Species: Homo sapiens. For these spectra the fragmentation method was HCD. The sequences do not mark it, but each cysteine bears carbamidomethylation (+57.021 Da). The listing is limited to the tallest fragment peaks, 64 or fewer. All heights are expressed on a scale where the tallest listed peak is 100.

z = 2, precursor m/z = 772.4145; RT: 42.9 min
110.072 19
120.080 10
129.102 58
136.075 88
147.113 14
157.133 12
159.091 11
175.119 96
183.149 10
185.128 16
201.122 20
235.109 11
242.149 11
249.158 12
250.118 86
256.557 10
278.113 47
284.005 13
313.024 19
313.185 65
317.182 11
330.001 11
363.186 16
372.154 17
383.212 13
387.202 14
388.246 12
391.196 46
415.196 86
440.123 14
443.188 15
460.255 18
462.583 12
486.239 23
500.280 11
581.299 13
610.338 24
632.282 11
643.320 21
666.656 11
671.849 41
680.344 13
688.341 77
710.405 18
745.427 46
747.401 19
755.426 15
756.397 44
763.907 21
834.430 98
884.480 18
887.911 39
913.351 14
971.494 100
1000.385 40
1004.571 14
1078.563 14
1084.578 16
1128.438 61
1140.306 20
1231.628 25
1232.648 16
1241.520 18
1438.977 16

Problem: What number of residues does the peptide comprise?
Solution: Number of residues: 13.

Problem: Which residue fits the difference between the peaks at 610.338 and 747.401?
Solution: Observed 137.063, residue mass 137.059, matched to histidine (H).

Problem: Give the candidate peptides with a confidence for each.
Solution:
  AIQFLHSHNIAHR (high, 99%)

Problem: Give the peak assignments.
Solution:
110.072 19 H immonium
120.080 10 F immonium
129.102 58 n/a
136.075 88 n/a
147.113 14 n/a
157.133 12 a2
159.091 11 n/a
175.119 96 y1
183.149 10 n/a
185.128 16 b2
201.122 20 n/a
235.109 11 n/a
242.149 11 n/a
249.158 12 n/a
250.118 86 n/a
256.557 10 n/a
278.113 47 n/a
284.005 13 n/a
313.024 19 n/a
313.185 65 b3
317.182 11 n/a
330.001 11 n/a
363.186 16 n/a
372.154 17 n/a
383.212 13 y3
387.202 14 n/a
388.246 12 n/a
391.196 46 n/a
415.196 86 n/a
440.123 14 n/a
443.188 15 n/a
460.255 18 b4
462.583 12 n/a
486.239 23 n/a
500.280 11 n/a
581.299 13 n/a
610.338 24 y5
632.282 11 n/a
643.320 21 n/a
666.656 11 n/a
671.849 41 y11-NH3 2+
680.344 13 y11 2+
688.341 77 n/a
710.405 18 b6
745.427 46 n/a
747.401 19 y6
755.426 15 n/a
756.397 44 n/a
763.907 21 precursor-NH3 2+
834.430 98 y7
884.480 18 n/a
887.911 39 n/a
913.351 14 n/a
971.494 100 y8
1000.385 40 n/a
1004.571 14 n/a
1078.563 14 n/a
1084.578 16 y9
1128.438 61 n/a
1140.306 20 n/a
1231.628 25 y10
1232.648 16 b11
1241.520 18 n/a
1438.977 16 n/a

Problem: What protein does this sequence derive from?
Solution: MAP kinase-activated protein kinase 3 (MAPKAPK3, Q16644), residues 153 to 165.

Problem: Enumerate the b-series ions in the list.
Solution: b2, b3, b4, b6 and b11.